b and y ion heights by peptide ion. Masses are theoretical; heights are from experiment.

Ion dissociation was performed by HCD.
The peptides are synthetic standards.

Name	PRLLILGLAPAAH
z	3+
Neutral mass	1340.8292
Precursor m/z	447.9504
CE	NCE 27
156.077   370 y1
198.106   260 y4(2+)
227.114   180 y2
233.624   150 y5(2+)
240.668   40 b4(2+)
297.210   40 b5(2+)
298.151   80 y3
375.219   30 y8(2+)
382.263   130 b7(2+)
395.204   1000 y4
438.805   30 b8(2+)
466.241   500 y5
480.329   380 b4
579.325   100 y6
593.413   750 b5
636.346   390 y7
706.497   160 b6
749.430   100 y8
763.519   790 b7
876.603   190 b8
947.640   60 b9

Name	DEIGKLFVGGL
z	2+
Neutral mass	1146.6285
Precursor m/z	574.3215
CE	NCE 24
132.102   300 y1
189.123   270 y2
245.077   1000 b2
246.145   420 y3
345.213   180 y4
358.161   220 b3
415.182   40 b4
451.753   20 b8(2+)
452.287   290 y9(2+)
480.263   40 b9(2+)
492.282   70 y5
508.774   120 b10(2+)
543.277   50 b5
605.366   60 y6
656.361   90 b6
733.461   70 y7
790.482   930 y8
803.430   180 b7
902.498   470 b8
903.566   680 y9
959.520   180 b9
1016.541   160 b10

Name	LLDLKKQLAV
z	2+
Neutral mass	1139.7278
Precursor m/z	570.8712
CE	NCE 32
118.086   217 y1
189.123   391 y2
227.175   761 b2
302.207   43 y3
342.202   1000 b3
343.732   33 y6(2+)
400.274   304 y7(2+)
420.271   109 b7(2+)
430.266   65 y4
455.286   98 b4
457.787   641 y8(2+)
476.813   120 b8(2+)
512.332   293 b9(2+)
514.329   739 y9(2+)
558.361   424 y5
583.381   22 b5
686.456   533 y6
711.476   109 b6
799.540   315 y7
839.535   359 b7
914.567   989 y8
952.619   163 b8
1023.656   54 b9
1027.651   109 y9

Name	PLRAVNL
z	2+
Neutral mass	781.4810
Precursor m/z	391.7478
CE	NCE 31
132.102   460 y1
211.144   60 b2
219.645   110 b4(2+)
246.145   80 y2
269.179   240 b5(2+)
326.200   170 b6(2+)
367.245   230 b3
438.282   270 b4
537.351   660 b5
572.352   340 y5
651.394   1000 b6
685.436   560 y6

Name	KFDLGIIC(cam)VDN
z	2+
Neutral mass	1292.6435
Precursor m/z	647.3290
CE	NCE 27
133.061   950 y1
248.088   990 y2
276.171   40 b2
347.156   260 y3
391.198   110 b3
394.239   70 b7(2+)
474.255   130 b8(2+)
504.282   190 b4
507.187   660 y4
523.789   30 b9(2+)
561.303   90 b5
581.302   10 b10(2+)
620.271   330 y5
674.387   900 b6
733.355   20 y6
787.471   1000 b7
790.376   40 y7
903.460   30 y8
947.502   430 b8
1046.570   580 b9
1161.597   460 b10

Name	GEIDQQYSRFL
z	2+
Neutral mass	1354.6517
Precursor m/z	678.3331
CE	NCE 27
132.102   30 y1
187.071   500 b2
279.170   270 y2
300.155   190 b3
415.182   150 b4
435.271   230 y3
471.246   60 y7(2+)
522.303   640 y4
528.759   50 y8(2+)
539.252   160 b9(2+)
543.241   110 b5
585.301   160 y9(2+)
612.786   40 b10(2+)
671.299   110 b6
685.367   930 y5
813.425   690 y6
834.363   60 b7
921.395   30 b8
941.484   450 y7
1056.511   1000 y8
1077.496   270 b9
1169.595   170 y9
1224.564   30 b10

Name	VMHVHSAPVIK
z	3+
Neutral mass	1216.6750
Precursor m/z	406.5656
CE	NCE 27
147.113   490 y1
228.663   160 y4(2+)
231.116   130 b2
260.197   330 y2
302.655   110 b5(2+)
346.171   160 b6(2+)
359.265   30 y3
368.175   380 b3
376.227   110 y7(2+)
381.689   190 b7(2+)
425.761   190 y8(2+)
430.216   250 b8(2+)
456.318   520 y4
467.243   30 b4
479.750   80 b9(2+)
494.290   960 y9(2+)
527.355   120 y5
559.811   1000 y10(2+)
604.302   50 b5
614.387   310 y6
691.334   20 b6
751.446   660 y7
762.372   170 b7
850.515   330 y8
859.424   180 b8
958.493   120 b9

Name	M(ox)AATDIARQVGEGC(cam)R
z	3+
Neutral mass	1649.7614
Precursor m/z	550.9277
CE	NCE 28
175.119   20 y1
219.080   240 b2
290.117   130 b3
391.165   20 b4
392.171   40 y3
481.235   40 y8(2+)
487.740   30 b9(2+)
506.192   10 b5
516.754   130 y9(2+)
537.274   20 b10(2+)
573.296   270 y10(2+)
578.235   140 y5
630.809   260 y11(2+)
677.304   30 y6
681.333   740 y12(2+)
716.852   1000 y13(2+)
752.370   310 y14(2+)
805.362   20 y7

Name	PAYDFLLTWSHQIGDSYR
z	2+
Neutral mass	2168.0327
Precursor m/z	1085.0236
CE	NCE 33
169.097   390 b2
175.119   140 y1
332.160   250 b3
338.182   40 y2
425.214   710 y3
447.187   1000 b4
531.752   10 y9(2+)
540.241   70 y4
594.256   570 b5
597.263   430 y5
624.791   30 y10(2+)
675.315   60 y11(2+)
707.340   470 b6
710.347   290 y6
731.857   70 y12(2+)
788.399   60 y13(2+)
820.424   190 b7
838.405   270 y7
861.934   150 y14(2+)
919.447   70 y15(2+)
921.472   100 b8
975.464   500 y8
1000.979   140 y16(2+)
1036.497   60 y17(2+)
1062.496   890 y9
1194.583   20 b10
1248.576   750 y10
1331.642   80 b11
1349.623   1000 y11
1459.700   70 b12
1462.707   550 y12
1572.785   30 b13
1575.791   170 y13
1722.860   50 y14
1744.833   30 b15
1837.887   30 y15

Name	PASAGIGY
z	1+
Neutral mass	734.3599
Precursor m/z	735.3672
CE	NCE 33
169.097   280 b2
182.081   40 y1
239.103   150 y2
256.129   540 b3
327.166   260 b4
352.187   50 y3
384.188   1000 b5
409.208   20 y4
480.245   50 y5
497.272   410 b6
554.293   60 b7
567.277   50 y6
638.314   10 y7

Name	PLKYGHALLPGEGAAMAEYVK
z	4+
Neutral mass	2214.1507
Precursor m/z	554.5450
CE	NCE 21
147.113   60 y1
211.144   10 b2
246.181   30 y2
305.166   20 y5(2+)
370.686   150 y6(2+)
383.226   10 b11(3+)
406.205   180 y7(2+)
409.245   40 y3
426.240   110 b12(3+)
441.723   30 y8(2+)
445.247   250 b13(3+)
468.926   160 b14(3+)
470.234   40 y9(2+)
492.605   80 b15(3+)
497.298   140 b9(2+)
536.285   50 b16(3+)
538.287   140 y4
545.824   20 b10(2+)
559.964   20 b17(3+)
574.335   140 b11(2+)
602.978   10 b18(3+)
609.324   600 y5
611.792   20 y12(2+)
638.856   220 b12(2+)
667.367   1000 b13(2+)
702.885   810 b14(2+)
738.404   570 b15(2+)
740.365   590 y6
803.924   50 b16(2+)
811.402   420 y7
839.443   10 b17(2+)
880.504   10 b8
882.439   30 y8
903.964   40 b18(2+)
939.460   50 y9
985.496   20 b19(2+)
993.588   60 b9